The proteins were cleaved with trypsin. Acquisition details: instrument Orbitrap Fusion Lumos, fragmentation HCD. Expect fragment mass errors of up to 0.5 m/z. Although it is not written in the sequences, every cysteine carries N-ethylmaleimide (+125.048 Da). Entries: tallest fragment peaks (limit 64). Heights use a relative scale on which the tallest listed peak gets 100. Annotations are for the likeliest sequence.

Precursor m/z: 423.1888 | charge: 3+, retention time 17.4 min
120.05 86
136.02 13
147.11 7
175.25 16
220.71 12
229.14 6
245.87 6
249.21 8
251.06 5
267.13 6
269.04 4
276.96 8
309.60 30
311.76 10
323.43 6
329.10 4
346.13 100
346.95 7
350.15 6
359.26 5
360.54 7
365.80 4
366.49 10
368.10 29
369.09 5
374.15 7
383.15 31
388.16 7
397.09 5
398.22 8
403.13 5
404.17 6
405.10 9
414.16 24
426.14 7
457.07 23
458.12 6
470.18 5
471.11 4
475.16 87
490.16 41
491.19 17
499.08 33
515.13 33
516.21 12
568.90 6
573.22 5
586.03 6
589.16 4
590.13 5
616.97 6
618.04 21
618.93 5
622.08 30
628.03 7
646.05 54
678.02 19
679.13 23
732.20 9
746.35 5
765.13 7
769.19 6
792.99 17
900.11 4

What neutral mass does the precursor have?
1266.545 Da, obtained as 3 × (m/z − 1.00728).

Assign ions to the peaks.
imm(F) at 120.05; y1 at 175.25; y5(2+) at 311.76; y3-17 at 329.10; y3 at 346.13; b3-18 at 350.15; b3 at 368.10; b3+i at 369.09; b6(2+) at 397.09; y4-18 at 457.07; y4 at 475.16; b8(2+) at 490.16; b4 at 499.08; y5 at 622.08; b5 at 646.05; y6 at 769.19

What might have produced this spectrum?
TEHMFFEGNR (99%)

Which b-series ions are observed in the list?
b3, b4, b5, b6 and b8.

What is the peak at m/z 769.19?
That peak, m/z 769.19, is y6: the last 6 residues (FFEGNR), charge 1+.